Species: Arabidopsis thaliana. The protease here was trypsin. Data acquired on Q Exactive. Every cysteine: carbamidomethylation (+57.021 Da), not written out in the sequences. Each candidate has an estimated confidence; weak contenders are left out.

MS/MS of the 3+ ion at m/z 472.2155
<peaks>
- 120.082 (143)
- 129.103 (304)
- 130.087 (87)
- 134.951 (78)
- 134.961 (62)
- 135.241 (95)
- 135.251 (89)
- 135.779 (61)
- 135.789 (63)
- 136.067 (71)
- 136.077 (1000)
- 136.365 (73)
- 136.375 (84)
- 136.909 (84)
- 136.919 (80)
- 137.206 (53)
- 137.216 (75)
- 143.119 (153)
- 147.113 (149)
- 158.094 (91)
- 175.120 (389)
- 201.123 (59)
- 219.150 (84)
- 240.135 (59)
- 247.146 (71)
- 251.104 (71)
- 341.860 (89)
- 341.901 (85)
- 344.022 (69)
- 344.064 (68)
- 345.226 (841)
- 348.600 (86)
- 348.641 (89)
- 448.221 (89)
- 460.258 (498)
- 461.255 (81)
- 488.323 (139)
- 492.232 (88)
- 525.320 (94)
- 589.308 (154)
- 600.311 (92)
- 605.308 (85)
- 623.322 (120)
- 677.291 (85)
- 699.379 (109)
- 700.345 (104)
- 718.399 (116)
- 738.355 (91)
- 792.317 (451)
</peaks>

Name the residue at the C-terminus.
R (arginine).

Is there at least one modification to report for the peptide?
None.

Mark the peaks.
175.120 is y1, 345.226 is y3, 460.258 is y4, 623.322 is y5, 738.355 is y6, 448.221 is b4, 677.291 is b7, 792.317 is b8, 158.094 is y1-NH3, 605.308 is y5-H2O, 120.082 is F immonium, 136.077 is Y immonium

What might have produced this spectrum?
  KGFDDGGDYDGIR | 99%

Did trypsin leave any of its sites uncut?
Missed cleavages: 1; C-terminal to K1.

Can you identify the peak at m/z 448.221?
Ion b4 is the peak at m/z 448.221: the first 4 residues (KGFD), charge 1+.

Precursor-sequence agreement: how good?
Referenced to the computed m/z of 472.2126, the error is +6.1 ppm.